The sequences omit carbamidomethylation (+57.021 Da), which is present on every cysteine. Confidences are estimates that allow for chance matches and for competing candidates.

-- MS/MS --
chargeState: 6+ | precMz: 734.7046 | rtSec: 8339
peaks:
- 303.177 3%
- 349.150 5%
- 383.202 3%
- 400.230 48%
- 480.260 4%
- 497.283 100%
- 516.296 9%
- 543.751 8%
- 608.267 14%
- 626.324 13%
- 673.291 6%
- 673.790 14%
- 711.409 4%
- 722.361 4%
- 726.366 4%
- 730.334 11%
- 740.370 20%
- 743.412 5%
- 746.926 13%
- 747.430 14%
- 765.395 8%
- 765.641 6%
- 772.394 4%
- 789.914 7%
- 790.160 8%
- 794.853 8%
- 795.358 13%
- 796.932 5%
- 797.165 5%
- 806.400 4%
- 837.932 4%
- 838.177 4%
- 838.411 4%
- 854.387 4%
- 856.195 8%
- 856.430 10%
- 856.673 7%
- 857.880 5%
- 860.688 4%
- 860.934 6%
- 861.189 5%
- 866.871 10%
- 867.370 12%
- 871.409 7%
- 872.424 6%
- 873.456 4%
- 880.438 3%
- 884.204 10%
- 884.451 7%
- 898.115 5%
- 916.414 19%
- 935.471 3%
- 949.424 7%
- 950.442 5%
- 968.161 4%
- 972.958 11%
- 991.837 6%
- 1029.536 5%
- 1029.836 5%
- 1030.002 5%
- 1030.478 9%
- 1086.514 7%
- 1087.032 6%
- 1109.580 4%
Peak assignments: y3 (303.177), int. YGQ (349.150), y4-NH3 (383.202), y4 (400.230), y5-NH3 (480.260), y5 (497.283), b9²⁺ (543.751), b10²⁺ (608.267), y6 (626.324), b6 (673.291), b11²⁺ (673.790), y7-H2O (722.361), b12²⁺ (730.334), y7 (740.370), b13²⁺ (794.853), b13²⁺ M+1 (795.358), y8-NH3 (854.387), b15-H2O²⁺ (857.880), b15²⁺ (866.871), b15²⁺ M+1 (867.370), y8 (871.409), b16²⁺ (916.414), b8 (949.424), b17²⁺ (972.958)
Candidate: TREGNDLYHEMIESGVINLKDATSKVALVYGQMNEPPGAR
How sure: fairly confident, 90%
Also possible: none found
Formula: C189H304N54O63S2; Error: +3.5 ppm; Matched intensity: 59%; Backbone bonds with an ion: 16 of 39; Residues the ladder does not order: T1-D6, L7-Y8, S14-G15, N18-Q32, G38-R40

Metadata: The study covers Homo sapiens and Mus musculus. The proteins had been digested by trypsin. Spectrometer: Q Exactive.